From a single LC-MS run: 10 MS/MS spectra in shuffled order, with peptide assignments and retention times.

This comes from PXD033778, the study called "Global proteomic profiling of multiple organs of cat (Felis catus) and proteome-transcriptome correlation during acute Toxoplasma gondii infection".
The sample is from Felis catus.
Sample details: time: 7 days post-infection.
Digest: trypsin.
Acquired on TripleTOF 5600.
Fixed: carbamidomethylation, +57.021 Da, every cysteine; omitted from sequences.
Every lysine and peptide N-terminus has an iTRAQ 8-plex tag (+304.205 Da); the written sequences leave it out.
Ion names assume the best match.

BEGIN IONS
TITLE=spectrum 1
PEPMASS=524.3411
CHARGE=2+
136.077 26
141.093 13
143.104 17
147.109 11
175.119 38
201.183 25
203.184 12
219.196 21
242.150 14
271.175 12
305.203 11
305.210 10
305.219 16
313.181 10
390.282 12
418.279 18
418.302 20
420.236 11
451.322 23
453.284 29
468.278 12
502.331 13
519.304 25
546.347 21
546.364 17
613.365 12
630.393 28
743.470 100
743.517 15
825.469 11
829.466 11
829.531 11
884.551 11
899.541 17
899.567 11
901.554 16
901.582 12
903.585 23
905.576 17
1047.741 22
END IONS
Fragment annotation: 175.119 is y1, 502.331 is y4, 630.393 is y6, 418.302 is b1, 546.347 is b3, 271.175 is y2-NH3, 613.365 is y6-NH3, 305.210 is cleaved tag
Leading candidate: LGALTIR (high, 85%); LVGVSLR (very low, 5%)
The fragments do not clearly separate these candidates.
Elution time: 32.0 minutes

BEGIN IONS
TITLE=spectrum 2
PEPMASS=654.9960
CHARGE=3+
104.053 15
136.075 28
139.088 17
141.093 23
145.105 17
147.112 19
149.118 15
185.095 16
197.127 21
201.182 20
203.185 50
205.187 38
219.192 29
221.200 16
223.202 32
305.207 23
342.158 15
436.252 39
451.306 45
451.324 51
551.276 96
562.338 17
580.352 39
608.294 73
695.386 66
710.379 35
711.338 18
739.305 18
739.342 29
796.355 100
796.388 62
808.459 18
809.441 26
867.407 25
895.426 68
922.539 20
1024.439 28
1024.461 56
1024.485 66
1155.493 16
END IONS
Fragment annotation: 451.324 is y1, 580.352 is y2, 695.386 is y3, 808.459 is y4, 436.252 is b1, 551.276 is b2, 608.294 is b3, 739.342 is b4, 796.355 is b5, 895.426 is b6, 1024.485 is b7, 1155.493 is b8, 562.338 is y2-H2O, 711.338 is a4, 104.053 is imm. M
Leading candidate: MDGMGVEMIDEK (very high, 99%)
Elution time: 35.9 minutes

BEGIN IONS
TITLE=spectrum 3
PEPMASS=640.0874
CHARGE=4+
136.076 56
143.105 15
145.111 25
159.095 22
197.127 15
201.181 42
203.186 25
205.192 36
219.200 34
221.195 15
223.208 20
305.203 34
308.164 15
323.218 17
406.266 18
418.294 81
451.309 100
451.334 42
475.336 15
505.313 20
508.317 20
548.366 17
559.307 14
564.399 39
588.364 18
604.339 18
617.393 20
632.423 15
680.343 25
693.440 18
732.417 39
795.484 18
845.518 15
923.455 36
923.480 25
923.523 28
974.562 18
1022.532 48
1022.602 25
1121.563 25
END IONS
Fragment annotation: 451.309 is y1, 564.399 is y2, 693.440 is y3, 559.307 is y6^2, 418.294 is b1, 617.393 is b3, 732.417 is b4, 845.518 is b5, 974.562 is b6, 1121.563 is b7, 136.076 is imm. Y
Leading candidate: IAQDLEM(+15.99)YGVNYFEIK (very high, 99%)
Elution time: 50.7 minutes

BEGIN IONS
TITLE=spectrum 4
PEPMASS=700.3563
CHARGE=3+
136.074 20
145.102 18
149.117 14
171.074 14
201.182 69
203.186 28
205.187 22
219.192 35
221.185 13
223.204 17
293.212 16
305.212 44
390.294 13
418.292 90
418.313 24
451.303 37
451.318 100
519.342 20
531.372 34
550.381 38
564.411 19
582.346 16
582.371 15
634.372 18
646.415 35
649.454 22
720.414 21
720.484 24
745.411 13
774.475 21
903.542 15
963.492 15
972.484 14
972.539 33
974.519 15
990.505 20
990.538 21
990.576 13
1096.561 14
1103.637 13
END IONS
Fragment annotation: 451.318 is y1, 582.346 is y2, 745.411 is y3, 418.292 is b1, 519.342 is b2, 634.372 is b3, 963.492 is b6, 972.484 is y5-NH3, 390.294 is a1, 136.074 is imm. Y, 305.212 is cleaved tag
Leading candidate: LTDSQNFDEYMK (very high, 99%)
Elution time: 34.7 minutes

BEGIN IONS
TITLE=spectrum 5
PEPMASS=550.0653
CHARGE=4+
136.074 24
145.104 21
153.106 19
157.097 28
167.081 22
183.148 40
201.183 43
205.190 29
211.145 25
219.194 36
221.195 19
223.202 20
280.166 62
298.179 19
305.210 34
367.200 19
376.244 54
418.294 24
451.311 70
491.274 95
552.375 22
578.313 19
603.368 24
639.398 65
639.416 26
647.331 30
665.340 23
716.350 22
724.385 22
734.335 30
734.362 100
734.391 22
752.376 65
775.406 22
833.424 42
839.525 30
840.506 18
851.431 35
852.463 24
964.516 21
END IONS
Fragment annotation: 451.311 is y1, 552.375 is y2, 639.398 is y3, 839.525 is y5, 376.244 is b1, 491.274 is b2, 578.313 is b3, 665.340 is b4, 752.376 is b5, 851.431 is b6, 964.516 is b7, 647.331 is b4-H2O, 734.362 is b5-H2O, 833.424 is b6-H2O, 183.148 is int LP-CO, 211.145 is int LP, 305.210 is cleaved tag
Leading candidate: ADSSSVLPSPLSISTK (very high, 99%)
Elution time: 36.2 minutes

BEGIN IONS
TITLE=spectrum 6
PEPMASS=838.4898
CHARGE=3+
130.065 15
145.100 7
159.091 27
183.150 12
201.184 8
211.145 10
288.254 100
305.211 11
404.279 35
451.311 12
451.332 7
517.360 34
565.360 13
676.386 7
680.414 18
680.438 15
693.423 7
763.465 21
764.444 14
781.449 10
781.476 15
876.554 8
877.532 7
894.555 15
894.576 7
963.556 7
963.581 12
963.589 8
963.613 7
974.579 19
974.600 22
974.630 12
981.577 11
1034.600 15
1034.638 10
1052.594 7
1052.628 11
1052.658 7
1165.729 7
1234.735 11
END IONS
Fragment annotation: 451.311 is y1, 565.360 is y2, 693.423 is y3, 764.444 is y4, 877.532 is y5, 974.600 is y6, 404.279 is b1, 517.360 is b2, 680.438 is b3, 781.476 is b4, 894.555 is b5, 981.577 is b6, 1052.628 is b7, 1165.729 is b8, 676.386 is y3-NH3, 763.465 is b4-H2O, 876.554 is b5-H2O, 963.581 is b6-H2O, 1034.600 is b7-H2O, 1234.735 is b9-H2O, 183.150 is int PI-CO, 211.145 is int PI, 159.091 is imm. W, 305.211 is cleaved tag
Leading candidate: VIYTLSALSWTPIAQNK (very high, 99%)
Elution time: 52.3 minutes

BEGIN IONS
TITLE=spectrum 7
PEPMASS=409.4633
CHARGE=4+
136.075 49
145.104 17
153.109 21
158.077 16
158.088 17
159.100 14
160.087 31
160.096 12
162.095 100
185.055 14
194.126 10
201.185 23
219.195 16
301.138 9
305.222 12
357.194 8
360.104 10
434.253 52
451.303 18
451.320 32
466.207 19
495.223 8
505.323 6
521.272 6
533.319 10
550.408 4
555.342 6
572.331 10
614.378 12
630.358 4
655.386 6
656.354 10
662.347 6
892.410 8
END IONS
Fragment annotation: 451.320 is y1, 614.378 is y2, 434.253 is b1, 533.319 is b2, 892.410 is b5, 505.323 is a2, 360.104 is int EDD, 136.075 is imm. Y
Leading candidate: EVEDDEYK (very high, 99%)
Elution time: 19.5 minutes

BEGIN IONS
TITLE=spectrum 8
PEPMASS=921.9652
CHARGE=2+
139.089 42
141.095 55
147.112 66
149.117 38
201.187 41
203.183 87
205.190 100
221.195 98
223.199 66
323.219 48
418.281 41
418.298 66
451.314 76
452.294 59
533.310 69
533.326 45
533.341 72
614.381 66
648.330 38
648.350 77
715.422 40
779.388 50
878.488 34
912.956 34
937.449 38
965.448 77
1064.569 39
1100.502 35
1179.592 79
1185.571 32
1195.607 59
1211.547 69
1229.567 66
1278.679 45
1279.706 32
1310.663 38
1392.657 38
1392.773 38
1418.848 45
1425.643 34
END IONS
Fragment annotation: 451.314 is y1, 614.381 is y2, 715.422 is y3, 878.488 is y4, 1064.569 is y6, 1195.607 is y7, 1425.643 is y9, 418.298 is b1, 533.326 is b2, 648.350 is b3, 779.388 is b4, 965.448 is b6, 1229.567 is b8, 1392.657 is b9, 1211.547 is b8-H2O, 912.956 is parent-H2O^2
Leading candidate: LDDMGEYTYK (very high, 99%)
Elution time: 33.4 minutes

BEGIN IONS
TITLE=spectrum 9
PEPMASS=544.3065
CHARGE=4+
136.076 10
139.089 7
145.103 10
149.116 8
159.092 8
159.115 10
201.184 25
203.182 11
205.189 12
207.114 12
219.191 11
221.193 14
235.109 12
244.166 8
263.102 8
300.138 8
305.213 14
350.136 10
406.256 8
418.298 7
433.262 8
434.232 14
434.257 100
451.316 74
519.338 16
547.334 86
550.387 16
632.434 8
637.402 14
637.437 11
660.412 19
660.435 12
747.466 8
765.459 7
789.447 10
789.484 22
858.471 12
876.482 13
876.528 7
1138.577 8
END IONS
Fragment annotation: 451.316 is y1, 550.387 is y2, 637.402 is y3, 765.459 is y4, 434.257 is b1, 547.334 is b2, 660.412 is b3, 789.447 is b4, 876.482 is b5, 1138.577 is b7, 747.466 is y4-H2O, 858.471 is b5-H2O, 406.256 is a1, 519.338 is a2, 632.434 is a3, 263.102 is int FD
Leading candidate: ELLESFDSALQSVK (very high, 99%)
Elution time: 50.5 minutes

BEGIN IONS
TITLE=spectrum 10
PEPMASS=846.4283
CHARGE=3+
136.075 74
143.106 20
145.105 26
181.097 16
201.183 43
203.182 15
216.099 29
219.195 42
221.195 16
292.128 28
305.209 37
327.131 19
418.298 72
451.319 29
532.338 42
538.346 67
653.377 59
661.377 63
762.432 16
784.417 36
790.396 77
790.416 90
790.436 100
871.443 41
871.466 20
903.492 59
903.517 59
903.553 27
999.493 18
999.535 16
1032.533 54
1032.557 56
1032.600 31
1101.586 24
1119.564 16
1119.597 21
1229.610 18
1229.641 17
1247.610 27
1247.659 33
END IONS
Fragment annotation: 451.319 is y1, 538.346 is y2, 653.377 is y3, 784.417 is y4, 871.443 is y5, 999.493 is y6, 418.298 is b1, 532.338 is b2, 661.377 is b3, 790.416 is b4, 903.517 is b5, 1032.557 is b6, 1119.597 is b7, 1247.659 is b8, 1101.586 is b7-H2O, 1229.641 is b8-H2O, 762.432 is a4, 216.099 is int SQ, 292.128 is int QY, 136.075 is imm. Y
Leading candidate: INEELESQYQQSMDSK (very high, 99%)
Elution time: 35.1 minutes